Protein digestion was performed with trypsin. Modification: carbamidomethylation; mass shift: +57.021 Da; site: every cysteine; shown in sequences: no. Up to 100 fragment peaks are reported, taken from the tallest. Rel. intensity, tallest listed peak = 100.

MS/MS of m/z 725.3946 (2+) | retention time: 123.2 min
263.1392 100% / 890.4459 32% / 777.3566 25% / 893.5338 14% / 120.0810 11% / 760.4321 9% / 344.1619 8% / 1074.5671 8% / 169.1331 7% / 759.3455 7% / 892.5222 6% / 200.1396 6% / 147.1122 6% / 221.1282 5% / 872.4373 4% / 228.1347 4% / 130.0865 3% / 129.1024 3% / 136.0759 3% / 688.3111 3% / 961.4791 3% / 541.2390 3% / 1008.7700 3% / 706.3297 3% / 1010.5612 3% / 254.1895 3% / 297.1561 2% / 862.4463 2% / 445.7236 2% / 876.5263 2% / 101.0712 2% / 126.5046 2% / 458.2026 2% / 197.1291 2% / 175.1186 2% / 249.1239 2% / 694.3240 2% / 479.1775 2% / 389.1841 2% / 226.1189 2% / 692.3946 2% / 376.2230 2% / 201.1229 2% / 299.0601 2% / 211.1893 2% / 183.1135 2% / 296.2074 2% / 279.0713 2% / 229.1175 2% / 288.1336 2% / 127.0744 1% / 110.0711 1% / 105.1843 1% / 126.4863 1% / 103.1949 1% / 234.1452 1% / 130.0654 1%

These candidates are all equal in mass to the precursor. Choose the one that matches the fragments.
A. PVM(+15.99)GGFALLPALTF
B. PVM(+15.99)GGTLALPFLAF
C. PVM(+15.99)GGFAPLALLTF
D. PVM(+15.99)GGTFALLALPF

Option D.

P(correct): 99%
Fragment ions:
ion	m/z
y2+	263.1392
b9+	890.4459
b8+	777.3566
immonium F	120.0810
b3+	344.1619
b11+	1074.5671
a2+	169.1331
b8-H2O+	759.3455
int. TF-CO	221.1282
b9-H2O+	872.4373
b7-H2O+	688.3111
b6-H2O+	541.2390
b7+	706.3297
b11-CH4SO+	1010.5612
a9+	862.4463
b5+	458.2026
b2+	197.1291
int. TF	249.1239
y3+	376.2230